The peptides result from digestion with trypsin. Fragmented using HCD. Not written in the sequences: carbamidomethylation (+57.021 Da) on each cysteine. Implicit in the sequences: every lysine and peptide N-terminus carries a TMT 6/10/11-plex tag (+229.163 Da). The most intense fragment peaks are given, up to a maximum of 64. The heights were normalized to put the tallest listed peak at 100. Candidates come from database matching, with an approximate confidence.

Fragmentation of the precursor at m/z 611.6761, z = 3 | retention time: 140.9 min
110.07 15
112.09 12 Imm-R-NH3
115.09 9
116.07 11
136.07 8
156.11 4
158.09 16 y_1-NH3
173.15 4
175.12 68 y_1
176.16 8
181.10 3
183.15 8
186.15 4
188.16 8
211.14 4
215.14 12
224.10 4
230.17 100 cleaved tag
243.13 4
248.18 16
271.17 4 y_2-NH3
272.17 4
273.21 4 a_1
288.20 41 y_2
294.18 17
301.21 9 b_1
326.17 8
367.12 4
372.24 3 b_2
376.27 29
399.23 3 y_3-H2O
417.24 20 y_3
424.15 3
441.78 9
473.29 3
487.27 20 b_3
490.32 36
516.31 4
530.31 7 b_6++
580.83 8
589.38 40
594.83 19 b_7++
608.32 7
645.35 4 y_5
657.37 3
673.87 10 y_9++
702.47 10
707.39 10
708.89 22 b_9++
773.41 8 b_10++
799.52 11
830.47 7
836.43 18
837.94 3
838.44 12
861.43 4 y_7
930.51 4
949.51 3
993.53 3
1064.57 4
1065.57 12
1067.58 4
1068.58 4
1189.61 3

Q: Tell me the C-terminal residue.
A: R, arginine.

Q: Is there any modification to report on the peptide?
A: No, none to report.

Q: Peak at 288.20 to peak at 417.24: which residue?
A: Peak-to-peak difference 129.04; matches glutamate (E), residue mass 129.04.

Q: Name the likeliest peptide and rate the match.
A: AADKQSELDELR
Confidence in the match: 99%

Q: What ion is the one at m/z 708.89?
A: Assignment for m/z 708.89: b_9++, i.e. the first 9 residues (AADKQSELD), charge 2+.

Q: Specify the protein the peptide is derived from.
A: Cilia- and flagella-associated protein 45 (CFAP45, A8I9E8), residues 335 to 346.

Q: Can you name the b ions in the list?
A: b1, b2, b3, b6, b7, b9 and b10.

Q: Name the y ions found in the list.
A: y1, y2, y3, y5, y7 and y9.